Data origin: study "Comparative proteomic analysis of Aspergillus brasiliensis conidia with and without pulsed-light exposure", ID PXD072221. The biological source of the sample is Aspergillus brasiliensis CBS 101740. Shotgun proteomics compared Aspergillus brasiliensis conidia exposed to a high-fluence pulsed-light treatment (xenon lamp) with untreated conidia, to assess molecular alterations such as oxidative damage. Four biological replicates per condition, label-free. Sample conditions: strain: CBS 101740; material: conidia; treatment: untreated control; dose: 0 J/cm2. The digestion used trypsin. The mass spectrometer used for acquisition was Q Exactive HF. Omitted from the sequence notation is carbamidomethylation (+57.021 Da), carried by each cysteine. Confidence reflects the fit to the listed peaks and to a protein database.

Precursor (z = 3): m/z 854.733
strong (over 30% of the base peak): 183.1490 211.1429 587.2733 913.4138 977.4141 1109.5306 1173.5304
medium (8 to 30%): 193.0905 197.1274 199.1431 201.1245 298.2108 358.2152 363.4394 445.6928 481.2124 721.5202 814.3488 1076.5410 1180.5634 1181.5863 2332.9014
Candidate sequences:
1. QAWNDGAFAPLFAPVYQNM[+15.9949]SYR: about even, 60%
Precursor neutral mass: 2561.177 Da
Identified fragments: int(PLF) (358.2152), y9++ (587.2733), y6 (814.3488), y7-CH4SO (913.4138), y7 (977.4141), y9-CH4SO (1109.5306), y9 (1173.5304)